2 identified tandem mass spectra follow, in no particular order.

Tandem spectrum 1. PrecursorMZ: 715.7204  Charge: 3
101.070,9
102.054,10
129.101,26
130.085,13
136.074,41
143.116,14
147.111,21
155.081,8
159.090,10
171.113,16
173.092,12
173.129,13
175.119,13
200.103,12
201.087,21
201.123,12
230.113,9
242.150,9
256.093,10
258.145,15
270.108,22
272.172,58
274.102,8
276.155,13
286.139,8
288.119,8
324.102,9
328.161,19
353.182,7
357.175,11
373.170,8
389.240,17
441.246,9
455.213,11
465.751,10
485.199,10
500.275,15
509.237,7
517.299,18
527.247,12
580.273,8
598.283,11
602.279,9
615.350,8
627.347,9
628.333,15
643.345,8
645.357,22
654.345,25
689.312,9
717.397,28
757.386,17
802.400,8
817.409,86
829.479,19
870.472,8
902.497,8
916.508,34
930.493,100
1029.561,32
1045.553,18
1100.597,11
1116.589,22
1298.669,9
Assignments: immonium Q = 101.070, immonium E = 102.054, y1-H2O+ = 129.101, y1-NH3+ = 130.085, immonium Y = 136.074, y1+ = 147.111, internal VA = 171.113, internal AE-CO = 173.092, internal SI-CO = 173.129, internal AQ = 200.103, internal AE = 201.087, internal SI = 201.123, internal QL = 242.150, y2-H2O+ = 258.145, internal AES-H2O = 270.108, y2+ = 276.155, internal AES = 288.119, internal AQQ = 328.161, y3+ = 389.240, internal IAQQ = 441.246, internal PELD = 455.213, b8++ = 465.751, y4-NH3+ = 500.275, y4+ = 517.299, y5-H2O+ = 627.347, y5-NH3+ = 628.333, y5+ = 645.357, b6+ = 654.345, internal PELDAY = 689.312, b7+ = 817.409, y7+ = 829.479, a8+ = 902.497, y8+ = 916.508, b8+ = 930.493, b9+ = 1029.561, y9+ = 1045.553, b10+ = 1100.597, y10+ = 1116.589, b12-H2O+ = 1298.669
Best match: KPELDAYLVAESIAQQLEK
Assignment confidence: firm, 99%
Competing matches: none close
PTMs: none
Precursor mass error: +1.3 ppm
Backbone bonds with an ion: 12 of 18

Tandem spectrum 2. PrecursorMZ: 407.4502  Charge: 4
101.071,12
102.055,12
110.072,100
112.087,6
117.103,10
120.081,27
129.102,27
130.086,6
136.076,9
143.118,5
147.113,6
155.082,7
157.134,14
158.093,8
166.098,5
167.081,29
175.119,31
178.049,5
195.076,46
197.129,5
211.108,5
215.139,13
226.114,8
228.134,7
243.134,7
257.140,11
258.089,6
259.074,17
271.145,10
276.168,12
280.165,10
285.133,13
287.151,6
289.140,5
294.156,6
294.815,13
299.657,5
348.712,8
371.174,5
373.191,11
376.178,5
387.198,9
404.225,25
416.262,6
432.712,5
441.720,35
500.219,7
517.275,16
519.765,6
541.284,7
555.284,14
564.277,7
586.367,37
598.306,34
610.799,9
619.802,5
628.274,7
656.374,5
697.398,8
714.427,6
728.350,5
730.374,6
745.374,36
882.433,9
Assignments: a1+ = 101.071, immonium E = 102.055, immonium H = 110.072, immonium R-NH3 = 112.087, immonium F = 120.081, y1-NH3+ = 158.093, y1+ = 175.119, internal LE-CO = 215.139, internal AGV = 228.134, internal LE = 243.134, internal HF-CO = 257.140, b2-H2O+ = 258.089, b2-NH3+ = 259.074, y4++ = 271.145, y2+ = 276.168, internal HF = 285.133, internal GVH = 294.156, y7+++ = 294.815, y5++ = 299.657, b3-H2O+ = 371.174, y6++ = 373.191, y3-NH3+ = 387.198, y3+ = 404.225, y7++ = 441.720, b4-H2O+ = 500.219, y9++ = 519.765, y4+ = 541.284, y10++ = 555.284, y5+ = 598.306, y11-H2O++ = 610.799, y11++ = 619.802, b6-H2O+ = 628.274, y6-NH3+ = 728.350, y6+ = 745.374, y7+ = 882.433
Best match: QM(ox)LEAGVHFGHQTR
Assignment confidence: firm, 99%
Competing matches: none close
PTMs: oxidation on M2
Precursor mass error: -1.0 ppm
Backbone bonds with an ion: 10 of 13

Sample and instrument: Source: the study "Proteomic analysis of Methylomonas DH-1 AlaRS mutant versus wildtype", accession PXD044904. Origin (species): Methylomonas sp. The sample: strain: DH-1; material: cells; medium: nitrate mineral salts medium with 20% methane. Protease for the digest: trypsin. The fragmentation method was HCD, and the measurements were made on Q Exactive Plus.